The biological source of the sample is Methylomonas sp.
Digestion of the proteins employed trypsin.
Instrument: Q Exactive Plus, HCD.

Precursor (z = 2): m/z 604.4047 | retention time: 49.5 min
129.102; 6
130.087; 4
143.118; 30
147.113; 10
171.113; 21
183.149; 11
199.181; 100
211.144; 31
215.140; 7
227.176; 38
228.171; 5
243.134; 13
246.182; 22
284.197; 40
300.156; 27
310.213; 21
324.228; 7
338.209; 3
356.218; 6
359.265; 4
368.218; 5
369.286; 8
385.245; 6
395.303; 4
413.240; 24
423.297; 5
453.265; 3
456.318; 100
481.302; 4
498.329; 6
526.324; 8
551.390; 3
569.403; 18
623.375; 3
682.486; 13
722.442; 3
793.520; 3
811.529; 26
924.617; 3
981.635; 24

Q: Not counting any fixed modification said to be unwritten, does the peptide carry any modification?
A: Modifications to report: none.

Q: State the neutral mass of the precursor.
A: Applying (m/z − 1.00728) × 2 yields 1206.795 Da.

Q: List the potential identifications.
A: LLGIEILPLVK
How sure: 99%

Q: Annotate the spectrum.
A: 147.11 = y(1); 246.18 = y(2); 359.27 = y(3); 456.32 = y(4); 569.40 = y(5); 682.49 = y(6); 811.53 = y(7); 924.62 = y(8); 981.64 = y(9); 227.18 = b(2); 284.20 = b(3); 526.32 = b(5); 129.10 = y(1)-18; 130.09 = y(1)-17; 228.17 = y(2)-18; 793.52 = y(7)-18; 199.18 = a(2); 498.33 = a(5); 143.12 = int. LG-28; 171.11 = int. LG; 183.15 = int. LP-28; 211.14 = int. LP; 215.14 = int. IE-28; 243.13 = int. IE; 300.16 = int. GIE; 310.21 = int. PLV; 324.23 = int. ILP; 338.21 = int. IEI-18; 356.22 = int. IEI; 413.24 = int. LGIE; 423.30 = int. LPLV

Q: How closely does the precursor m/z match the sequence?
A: Theory gives m/z 604.4048; the error is then -0.2 ppm.

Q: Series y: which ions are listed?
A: y1, y2, y3, y4, y5, y6, y7, y8 and y9.

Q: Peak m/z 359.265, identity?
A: At m/z 359.265: y(3), corresponding to the last 3 residues (LVK), charge 1+.